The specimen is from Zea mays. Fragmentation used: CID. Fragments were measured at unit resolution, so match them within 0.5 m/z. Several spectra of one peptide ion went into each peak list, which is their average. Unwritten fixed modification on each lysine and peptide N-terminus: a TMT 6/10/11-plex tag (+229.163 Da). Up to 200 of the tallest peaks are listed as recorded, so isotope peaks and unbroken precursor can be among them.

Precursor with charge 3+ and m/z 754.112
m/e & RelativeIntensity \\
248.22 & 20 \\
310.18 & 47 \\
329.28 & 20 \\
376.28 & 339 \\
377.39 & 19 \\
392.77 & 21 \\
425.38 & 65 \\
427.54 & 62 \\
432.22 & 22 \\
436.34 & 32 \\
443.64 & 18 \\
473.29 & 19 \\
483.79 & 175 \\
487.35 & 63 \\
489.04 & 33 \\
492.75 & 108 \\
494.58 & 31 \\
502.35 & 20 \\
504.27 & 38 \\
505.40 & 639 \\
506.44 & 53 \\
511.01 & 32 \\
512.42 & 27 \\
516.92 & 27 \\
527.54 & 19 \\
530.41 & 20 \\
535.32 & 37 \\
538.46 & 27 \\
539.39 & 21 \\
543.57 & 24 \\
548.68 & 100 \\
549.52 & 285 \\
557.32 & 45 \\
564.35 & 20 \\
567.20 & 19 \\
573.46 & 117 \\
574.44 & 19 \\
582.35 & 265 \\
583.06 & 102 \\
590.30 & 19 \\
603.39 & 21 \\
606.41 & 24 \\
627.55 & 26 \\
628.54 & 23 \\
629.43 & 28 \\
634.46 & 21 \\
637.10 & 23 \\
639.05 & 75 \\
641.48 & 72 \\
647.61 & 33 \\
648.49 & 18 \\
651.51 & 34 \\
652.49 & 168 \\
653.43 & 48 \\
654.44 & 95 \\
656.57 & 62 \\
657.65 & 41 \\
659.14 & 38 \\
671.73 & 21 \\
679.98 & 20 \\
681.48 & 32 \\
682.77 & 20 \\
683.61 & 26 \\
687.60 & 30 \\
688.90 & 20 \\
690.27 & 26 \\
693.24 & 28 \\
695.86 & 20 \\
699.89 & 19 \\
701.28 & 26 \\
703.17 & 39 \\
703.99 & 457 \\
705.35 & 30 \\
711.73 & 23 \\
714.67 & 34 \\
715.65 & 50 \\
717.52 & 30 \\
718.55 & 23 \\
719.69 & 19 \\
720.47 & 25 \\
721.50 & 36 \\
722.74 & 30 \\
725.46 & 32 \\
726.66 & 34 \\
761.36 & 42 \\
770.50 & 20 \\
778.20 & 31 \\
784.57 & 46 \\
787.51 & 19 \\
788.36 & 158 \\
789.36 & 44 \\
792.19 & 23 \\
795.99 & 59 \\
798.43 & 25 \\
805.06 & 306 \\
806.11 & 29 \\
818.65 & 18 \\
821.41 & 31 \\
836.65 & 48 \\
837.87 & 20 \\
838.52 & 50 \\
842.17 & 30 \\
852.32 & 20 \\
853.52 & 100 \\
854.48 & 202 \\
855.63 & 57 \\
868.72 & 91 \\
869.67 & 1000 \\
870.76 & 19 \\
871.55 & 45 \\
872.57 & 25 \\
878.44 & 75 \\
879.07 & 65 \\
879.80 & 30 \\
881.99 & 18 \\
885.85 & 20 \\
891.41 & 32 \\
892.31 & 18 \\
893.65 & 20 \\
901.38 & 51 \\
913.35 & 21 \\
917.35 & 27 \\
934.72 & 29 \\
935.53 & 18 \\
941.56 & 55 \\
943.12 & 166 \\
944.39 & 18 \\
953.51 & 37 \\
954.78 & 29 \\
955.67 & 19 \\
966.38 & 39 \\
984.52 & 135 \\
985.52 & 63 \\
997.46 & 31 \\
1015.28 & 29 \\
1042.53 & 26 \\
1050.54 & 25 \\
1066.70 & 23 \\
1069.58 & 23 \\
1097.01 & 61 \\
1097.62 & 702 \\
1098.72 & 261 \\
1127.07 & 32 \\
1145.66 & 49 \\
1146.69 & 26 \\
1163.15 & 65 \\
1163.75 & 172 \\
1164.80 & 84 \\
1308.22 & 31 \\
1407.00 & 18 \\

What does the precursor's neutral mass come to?
2259.314 Da, obtained as 3 × (m/z − 1.00728).

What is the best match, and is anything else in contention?
VEVVQSLLPLVDSFEK
Confidence: confident

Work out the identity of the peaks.
376.28	y1
505.40	y2
652.49	y3
854.48	y5
953.51	y6
1066.70	y7
1163.75	y8
582.35	y8++
329.28	b1
557.32	b3
656.57	b4
784.57	b5
871.55	b6
984.52	b7
492.75	b7++
1097.62	b8
549.52	b8++
654.44	b10++
703.99	b11++
805.06	b13++
943.12	b15++
573.46	y8-H2O++
853.52	b6-H2O
869.67	b14-H2O++
377.39	y1 isotope
506.44	y2 isotope
653.43	y3 isotope
855.63	y5 isotope
872.57	b6 isotope
985.52	b7 isotope
1098.72	b8 isotope
1164.80	y8 isotope

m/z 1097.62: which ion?
That's b8 at m/z 1097.62, in other words the first 8 residues (VEVVQSLL), charge 1+.

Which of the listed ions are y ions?
y1, y2, y3, y5, y6, y7 and y8.

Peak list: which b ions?
b1, b3, b4, b5, b6, b7, b8, b10, b11, b13 and b15.